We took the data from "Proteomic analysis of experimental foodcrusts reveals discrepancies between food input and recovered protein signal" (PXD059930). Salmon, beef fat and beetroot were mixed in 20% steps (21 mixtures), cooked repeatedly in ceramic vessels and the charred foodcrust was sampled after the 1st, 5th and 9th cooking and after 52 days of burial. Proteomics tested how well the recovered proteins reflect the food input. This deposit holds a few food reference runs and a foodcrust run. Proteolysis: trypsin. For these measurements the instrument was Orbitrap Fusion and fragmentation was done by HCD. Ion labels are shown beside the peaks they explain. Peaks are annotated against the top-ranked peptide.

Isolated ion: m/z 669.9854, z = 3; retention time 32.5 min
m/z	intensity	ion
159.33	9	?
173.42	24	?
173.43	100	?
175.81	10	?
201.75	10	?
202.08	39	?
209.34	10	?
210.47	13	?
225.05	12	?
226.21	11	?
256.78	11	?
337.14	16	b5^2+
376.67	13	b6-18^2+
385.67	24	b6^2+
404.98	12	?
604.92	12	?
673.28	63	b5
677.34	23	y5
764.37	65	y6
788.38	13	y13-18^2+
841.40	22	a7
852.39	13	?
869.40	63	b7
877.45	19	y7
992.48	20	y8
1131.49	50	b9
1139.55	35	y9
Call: EREEEPVFDISNEMRK
Estimated confidence: 90%
Close rivals: -
Modified residues: none | Monoisotopic mass: 2006.9368 Da | Precursor mass error: -1.2 ppm | Matched intensity: 60% | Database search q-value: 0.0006